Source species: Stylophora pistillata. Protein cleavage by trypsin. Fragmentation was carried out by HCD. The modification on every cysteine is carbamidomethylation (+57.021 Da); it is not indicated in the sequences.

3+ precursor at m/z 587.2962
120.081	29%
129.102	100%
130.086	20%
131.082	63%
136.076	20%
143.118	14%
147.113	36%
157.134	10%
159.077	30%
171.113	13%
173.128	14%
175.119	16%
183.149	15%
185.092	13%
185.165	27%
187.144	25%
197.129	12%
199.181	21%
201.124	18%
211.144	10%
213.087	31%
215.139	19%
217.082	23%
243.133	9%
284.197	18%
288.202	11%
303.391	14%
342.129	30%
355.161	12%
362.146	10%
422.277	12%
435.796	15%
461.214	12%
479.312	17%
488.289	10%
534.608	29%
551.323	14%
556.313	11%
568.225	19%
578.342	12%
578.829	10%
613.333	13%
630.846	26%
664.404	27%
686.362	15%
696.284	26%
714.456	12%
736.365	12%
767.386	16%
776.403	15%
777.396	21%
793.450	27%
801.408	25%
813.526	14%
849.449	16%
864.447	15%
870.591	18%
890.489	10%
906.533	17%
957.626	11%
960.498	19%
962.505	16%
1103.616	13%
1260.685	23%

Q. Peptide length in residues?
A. 15 residues in total.

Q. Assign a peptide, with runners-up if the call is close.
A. SAPDEPEQLELEFKK - secure, 99%

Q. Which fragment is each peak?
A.
| m/z | ion |
|---|---|
| 129.102 | y1-H2O |
| 131.082 | a2 |
| 147.113 | y1 |
| 342.129 | internal PDE |
| 159.077 | b2 |
| 534.608 | y13+++ |
| 120.081 | F immonium |
| 793.450 | y6 |
| 664.404 | y5 |
| 696.284 | internal PDEPEQ |
| 630.846 | y10++ |
| 801.408 | y13++ |
| 1260.685 | y10 |
| 130.086 | y1-NH3 |
| 568.225 | internal PDEPE |
| 906.533 | y7 |
| 686.362 | y11-H2O++ |
| 551.323 | y4 |
| 422.277 | y3 |
| 355.161 | internal PEQ |